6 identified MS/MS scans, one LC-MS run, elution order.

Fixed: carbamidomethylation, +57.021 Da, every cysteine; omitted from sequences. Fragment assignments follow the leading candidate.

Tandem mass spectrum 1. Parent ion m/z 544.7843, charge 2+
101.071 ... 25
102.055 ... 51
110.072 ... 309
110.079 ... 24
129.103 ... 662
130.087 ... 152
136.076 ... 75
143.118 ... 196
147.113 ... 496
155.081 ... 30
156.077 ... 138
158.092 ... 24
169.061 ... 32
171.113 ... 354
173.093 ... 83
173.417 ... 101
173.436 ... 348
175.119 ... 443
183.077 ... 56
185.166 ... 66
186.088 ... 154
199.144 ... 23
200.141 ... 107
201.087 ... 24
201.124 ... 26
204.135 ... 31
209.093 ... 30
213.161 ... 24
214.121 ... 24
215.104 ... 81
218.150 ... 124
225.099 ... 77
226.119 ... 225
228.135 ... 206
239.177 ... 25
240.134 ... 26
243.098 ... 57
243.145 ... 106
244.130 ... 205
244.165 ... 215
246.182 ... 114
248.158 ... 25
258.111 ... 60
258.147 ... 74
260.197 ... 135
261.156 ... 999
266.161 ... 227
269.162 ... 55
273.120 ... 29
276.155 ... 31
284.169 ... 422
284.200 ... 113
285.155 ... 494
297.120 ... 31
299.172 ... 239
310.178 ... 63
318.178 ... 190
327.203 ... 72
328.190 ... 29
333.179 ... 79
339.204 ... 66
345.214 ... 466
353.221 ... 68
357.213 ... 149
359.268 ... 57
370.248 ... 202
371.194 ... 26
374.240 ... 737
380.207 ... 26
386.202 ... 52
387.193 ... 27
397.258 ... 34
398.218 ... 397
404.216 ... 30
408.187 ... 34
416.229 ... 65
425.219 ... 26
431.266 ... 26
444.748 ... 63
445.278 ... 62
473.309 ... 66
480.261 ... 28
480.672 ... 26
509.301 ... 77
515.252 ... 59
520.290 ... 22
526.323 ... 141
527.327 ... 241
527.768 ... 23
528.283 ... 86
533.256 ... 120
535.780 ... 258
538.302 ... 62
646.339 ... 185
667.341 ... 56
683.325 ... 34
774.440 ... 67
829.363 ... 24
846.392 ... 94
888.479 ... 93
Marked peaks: y1 (147.113); y2 (276.155); y3 (404.216); y4 (533.256); y5 (646.339); y6 (774.440); y7 (888.479); y7^2 (444.748); y8^2 (480.261); b2 (201.087); y1-H2O (129.103); y1-NH3 (130.087); y2-H2O (258.147); y3-H2O (386.202); y3-NH3 (387.193); y4-H2O (515.252); b2-H2O (183.077); b3-H2O (297.120); b4-H2O (425.219); b5-H2O (538.302); b6-H2O (667.341); a1 (102.055); a2 (173.093); p-H2O^2 (535.780); Q immonium (101.071)
Putative peptide: EANKLEQEK (0.99)
Molecular formula: C45H77N13O18
Precursor error: +2.8 ppm
Intensity explained: 21%
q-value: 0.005

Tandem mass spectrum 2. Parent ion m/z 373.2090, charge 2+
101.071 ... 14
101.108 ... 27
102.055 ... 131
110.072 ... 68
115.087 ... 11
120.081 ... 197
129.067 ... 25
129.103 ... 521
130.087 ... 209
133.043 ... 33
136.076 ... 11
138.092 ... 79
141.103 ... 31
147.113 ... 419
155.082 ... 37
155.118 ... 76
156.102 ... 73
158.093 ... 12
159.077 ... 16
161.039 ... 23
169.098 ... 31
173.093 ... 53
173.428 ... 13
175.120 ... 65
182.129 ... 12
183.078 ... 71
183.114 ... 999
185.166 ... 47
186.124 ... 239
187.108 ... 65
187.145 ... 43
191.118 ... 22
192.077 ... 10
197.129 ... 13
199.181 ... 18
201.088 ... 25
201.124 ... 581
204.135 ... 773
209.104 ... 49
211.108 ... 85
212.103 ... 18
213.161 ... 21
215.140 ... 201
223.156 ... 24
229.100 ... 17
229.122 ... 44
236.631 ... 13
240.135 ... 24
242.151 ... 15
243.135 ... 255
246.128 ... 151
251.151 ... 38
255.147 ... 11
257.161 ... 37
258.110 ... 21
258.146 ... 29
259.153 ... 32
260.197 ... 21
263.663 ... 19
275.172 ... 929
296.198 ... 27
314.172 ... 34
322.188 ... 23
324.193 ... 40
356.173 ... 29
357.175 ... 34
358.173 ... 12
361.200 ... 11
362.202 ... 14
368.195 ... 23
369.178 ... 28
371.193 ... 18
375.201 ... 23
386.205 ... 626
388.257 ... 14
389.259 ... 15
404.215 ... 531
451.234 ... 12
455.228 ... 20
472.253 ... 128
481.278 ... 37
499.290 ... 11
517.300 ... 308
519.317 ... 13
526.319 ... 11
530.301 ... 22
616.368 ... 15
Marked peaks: y1 (147.113); y2 (204.135); y3 (275.172); y4 (404.215); y5 (517.300); y5^2 (259.153); y6 (616.368); b2 (229.122); y1-H2O (129.103); y1-NH3 (130.087); y2-H2O (186.124); y2-NH3 (187.108); y3-H2O (257.161); y3-NH3 (258.146); y4-H2O (386.205); y5-H2O (499.290); b2-H2O (211.108); b3-H2O (324.193); a1 (102.055); a2 (201.124); int. AG-CO (101.071); int. AG (129.067); int. EA-CO (173.093); int. EA-H2O (183.078); int. VI-CO (185.166); int. EA (201.088); int. VI (213.161); int. IE-CO (215.140); int. IE (243.135); int. EAG (258.110); int. IEA (314.172); int. IEAG (371.193); K immonium (101.108)
Putative peptide: EVIEAGK (0.99)
Molecular formula: C32H56N8O12
Precursor error: +2.2 ppm
Intensity explained: 70%
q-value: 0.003

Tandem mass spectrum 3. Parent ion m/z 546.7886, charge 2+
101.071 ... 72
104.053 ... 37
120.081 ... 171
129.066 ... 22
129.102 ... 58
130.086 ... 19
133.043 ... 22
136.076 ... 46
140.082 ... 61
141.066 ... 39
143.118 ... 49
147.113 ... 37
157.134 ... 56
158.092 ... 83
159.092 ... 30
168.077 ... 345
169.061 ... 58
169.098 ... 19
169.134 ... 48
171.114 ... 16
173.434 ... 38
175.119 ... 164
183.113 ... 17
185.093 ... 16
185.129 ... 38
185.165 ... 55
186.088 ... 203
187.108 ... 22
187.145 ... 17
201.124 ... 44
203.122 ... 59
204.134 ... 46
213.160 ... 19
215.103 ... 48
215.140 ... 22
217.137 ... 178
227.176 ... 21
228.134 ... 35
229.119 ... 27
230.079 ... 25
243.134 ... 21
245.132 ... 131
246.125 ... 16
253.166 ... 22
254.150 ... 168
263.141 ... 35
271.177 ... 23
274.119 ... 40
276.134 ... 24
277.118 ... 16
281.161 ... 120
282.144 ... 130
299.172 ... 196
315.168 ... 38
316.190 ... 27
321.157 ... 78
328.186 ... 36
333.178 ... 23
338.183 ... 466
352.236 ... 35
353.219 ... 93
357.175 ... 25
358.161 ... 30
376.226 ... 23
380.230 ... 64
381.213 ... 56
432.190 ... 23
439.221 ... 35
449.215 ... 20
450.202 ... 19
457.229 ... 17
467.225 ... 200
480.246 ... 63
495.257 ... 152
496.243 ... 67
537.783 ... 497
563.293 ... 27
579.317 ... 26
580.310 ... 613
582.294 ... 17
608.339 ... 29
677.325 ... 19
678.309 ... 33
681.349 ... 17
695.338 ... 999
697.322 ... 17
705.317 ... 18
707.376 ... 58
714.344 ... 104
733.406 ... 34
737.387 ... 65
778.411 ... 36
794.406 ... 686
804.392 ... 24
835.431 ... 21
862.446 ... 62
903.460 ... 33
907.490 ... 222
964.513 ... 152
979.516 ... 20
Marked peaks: y1 (175.119); y2 (338.183); y3 (467.225); y4 (580.310); y5 (695.338); y6 (794.406); y7 (907.490); y8 (964.513); b2 (186.088); b3 (299.172); y2-NH3 (321.157); y3-H2O (449.215); y3-NH3 (450.202); y5-H2O (677.325); y5-NH3 (678.309); b2-H2O (168.077); b2-NH3 (169.061); b3-H2O (281.161); b3-NH3 (282.144); b4-H2O (380.230); b4-NH3 (381.213); b5-H2O (495.257); b5-NH3 (496.243); b6-H2O (608.339); b7-H2O (737.387); a1 (101.071); a2 (158.092); a3 (271.177); p-H2O^2 (537.783); int. GI-CO (143.118); int. GI (171.114); int. IV-CO (185.165); int. VD-CO (187.108); int. DI-CO (201.124); int. IV (213.160); int. VD (215.103); int. IE-CO (215.140); int. DI (229.119); int. IE (243.134); int. IVD (328.186); int. DIE (358.161); int. VDIE (457.229); Y immonium (136.076)
Putative peptide: QGIVDIEYR (0.99)
Molecular formula: C48H77N13O16
Precursor error: +1.4 ppm
Intensity explained: 72%
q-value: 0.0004

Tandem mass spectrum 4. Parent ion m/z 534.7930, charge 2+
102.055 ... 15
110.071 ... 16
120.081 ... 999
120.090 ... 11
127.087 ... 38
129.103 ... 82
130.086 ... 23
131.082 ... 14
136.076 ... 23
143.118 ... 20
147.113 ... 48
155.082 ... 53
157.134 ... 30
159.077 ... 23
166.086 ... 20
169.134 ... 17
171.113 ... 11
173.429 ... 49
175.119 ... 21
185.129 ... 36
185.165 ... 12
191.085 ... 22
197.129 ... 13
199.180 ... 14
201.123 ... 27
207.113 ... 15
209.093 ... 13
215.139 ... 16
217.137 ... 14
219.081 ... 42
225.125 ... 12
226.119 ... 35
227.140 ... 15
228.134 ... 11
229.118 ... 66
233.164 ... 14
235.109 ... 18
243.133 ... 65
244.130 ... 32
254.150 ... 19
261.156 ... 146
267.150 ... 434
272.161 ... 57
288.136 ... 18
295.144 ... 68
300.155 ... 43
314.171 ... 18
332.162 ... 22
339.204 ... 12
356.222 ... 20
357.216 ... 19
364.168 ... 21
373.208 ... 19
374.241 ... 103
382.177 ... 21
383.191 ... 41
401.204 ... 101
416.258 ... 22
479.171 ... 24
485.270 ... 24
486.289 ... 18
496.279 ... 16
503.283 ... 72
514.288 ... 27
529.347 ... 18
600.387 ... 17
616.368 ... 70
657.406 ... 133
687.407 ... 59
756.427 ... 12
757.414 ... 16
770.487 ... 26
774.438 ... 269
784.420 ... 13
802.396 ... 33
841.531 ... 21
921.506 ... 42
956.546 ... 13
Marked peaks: y1 (147.113); y2 (261.156); y3 (374.241); y4 (503.283); y5 (616.368); y6 (687.407); y7 (774.438); y8 (921.506); b2 (295.144); b3 (382.177); y1-H2O (129.103); y1-NH3 (130.086); y2-NH3 (244.130); y3-NH3 (357.216); y4-H2O (485.270); y7-H2O (756.427); y7-NH3 (757.414); b3-H2O (364.168); a2 (267.150); int. SA-CO (131.082); int. AL-CO (157.134); int. SA (159.077); int. AL (185.129); int. FS-CO (207.113); int. LE-CO (215.139); int. LE-H2O (225.125); int. LN (228.134); int. FS (235.109); int. LE (243.133); int. SAL-H2O (254.150); int. SAL (272.161); int. ALE (314.171); int. LEL (356.222); int. SALE (401.204); E immonium (102.055); F immonium (120.081)
Putative peptide: FFSALELNK (0.99)
Molecular formula: C51H77N11O14
Precursor error: +5.9 ppm
Intensity explained: 73%
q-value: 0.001

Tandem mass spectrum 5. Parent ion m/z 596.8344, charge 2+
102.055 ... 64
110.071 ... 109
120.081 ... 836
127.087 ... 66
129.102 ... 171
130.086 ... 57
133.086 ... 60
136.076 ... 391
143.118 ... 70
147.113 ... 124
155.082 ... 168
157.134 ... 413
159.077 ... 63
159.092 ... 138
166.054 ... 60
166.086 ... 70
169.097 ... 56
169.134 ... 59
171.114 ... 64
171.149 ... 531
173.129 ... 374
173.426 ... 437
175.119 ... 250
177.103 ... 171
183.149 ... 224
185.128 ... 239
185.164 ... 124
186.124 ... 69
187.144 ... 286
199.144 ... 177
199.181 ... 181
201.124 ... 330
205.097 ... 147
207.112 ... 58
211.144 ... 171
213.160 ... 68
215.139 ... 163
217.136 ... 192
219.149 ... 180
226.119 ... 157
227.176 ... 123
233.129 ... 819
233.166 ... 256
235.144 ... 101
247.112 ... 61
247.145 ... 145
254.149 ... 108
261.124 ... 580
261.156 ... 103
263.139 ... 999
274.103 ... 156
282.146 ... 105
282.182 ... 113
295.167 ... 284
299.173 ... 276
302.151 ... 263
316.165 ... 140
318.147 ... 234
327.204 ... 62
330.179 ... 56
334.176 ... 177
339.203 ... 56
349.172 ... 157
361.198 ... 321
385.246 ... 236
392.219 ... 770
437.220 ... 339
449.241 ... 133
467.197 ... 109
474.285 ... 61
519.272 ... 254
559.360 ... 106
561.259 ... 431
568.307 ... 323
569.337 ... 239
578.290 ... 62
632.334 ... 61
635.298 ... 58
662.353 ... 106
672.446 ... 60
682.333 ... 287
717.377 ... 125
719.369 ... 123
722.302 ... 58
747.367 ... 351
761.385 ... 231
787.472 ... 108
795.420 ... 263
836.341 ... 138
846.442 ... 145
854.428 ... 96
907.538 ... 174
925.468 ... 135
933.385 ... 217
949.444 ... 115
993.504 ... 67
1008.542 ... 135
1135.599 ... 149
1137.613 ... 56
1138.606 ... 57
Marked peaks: y1 (147.113); y3 (349.172); y5 (519.272); y6 (682.333); y7 (795.420); y9 (1008.542); b2 (185.128); b3 (299.173); y1-H2O (129.102); y1-NH3 (130.086); b3-NH3 (282.146); a2 (157.134); Y immonium (136.076)
Putative peptide: ALNVLYGLSDK (0.90)
Molecular formula: C54H89N13O17
Precursor error: +3.6 ppm
Intensity explained: 15%
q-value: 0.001

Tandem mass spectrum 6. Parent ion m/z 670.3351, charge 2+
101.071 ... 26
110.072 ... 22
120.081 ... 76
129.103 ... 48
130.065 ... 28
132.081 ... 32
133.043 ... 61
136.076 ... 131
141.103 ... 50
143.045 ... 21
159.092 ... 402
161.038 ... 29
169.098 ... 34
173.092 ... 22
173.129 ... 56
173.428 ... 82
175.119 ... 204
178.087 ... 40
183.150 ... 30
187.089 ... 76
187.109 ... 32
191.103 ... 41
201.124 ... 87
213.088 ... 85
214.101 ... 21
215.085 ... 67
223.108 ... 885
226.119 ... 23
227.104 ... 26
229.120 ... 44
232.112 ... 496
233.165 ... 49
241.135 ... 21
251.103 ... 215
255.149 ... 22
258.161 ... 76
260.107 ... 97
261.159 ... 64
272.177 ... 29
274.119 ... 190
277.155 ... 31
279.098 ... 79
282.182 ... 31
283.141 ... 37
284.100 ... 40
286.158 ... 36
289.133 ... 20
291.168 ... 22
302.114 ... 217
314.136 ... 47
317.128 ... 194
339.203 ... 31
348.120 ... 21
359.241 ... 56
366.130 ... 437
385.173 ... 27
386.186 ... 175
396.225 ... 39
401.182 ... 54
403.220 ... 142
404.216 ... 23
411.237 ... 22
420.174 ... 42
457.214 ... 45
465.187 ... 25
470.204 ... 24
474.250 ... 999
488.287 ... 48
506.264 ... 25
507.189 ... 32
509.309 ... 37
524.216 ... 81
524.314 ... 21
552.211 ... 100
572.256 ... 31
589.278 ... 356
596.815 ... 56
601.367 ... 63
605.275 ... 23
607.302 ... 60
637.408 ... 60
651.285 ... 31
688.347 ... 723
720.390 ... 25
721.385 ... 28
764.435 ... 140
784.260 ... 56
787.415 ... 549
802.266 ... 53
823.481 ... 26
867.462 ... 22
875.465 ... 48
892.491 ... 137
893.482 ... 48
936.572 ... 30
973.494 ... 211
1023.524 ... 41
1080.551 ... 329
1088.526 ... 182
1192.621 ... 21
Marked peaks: y1 (175.119); y3 (359.241); y4 (488.287); y5 (601.367); y6 (764.435); y7 (892.491); y8 (1023.524); y9 (1080.551); b2 (260.107); b3 (317.128); y7-NH3 (875.465); a1 (133.043); a2 (232.112); a3 (289.133); Q immonium (101.071); Y immonium (136.076)
Putative peptide: CVGMQYLEAIR (0.90)
Molecular formula: C57H94N16O17S2
Precursor error: +9.9 ppm
Intensity explained: 20%
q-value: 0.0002

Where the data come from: The sample is from Arabidopsis thaliana. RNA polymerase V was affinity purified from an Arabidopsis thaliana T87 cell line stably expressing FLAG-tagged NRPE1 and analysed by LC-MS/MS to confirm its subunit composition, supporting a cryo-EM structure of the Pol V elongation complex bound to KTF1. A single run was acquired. The sample: strain: T87 cell line; material: cultured cells; genotype: stably expressing 3xFLAG-10xHis-NRPE1 and GFP; extract: anti-FLAG affinity purified Pol V complex; medium: JPL3 medium. Digest: trypsin. The fragmentation method was HCD, and the measurements were made on Q Exactive.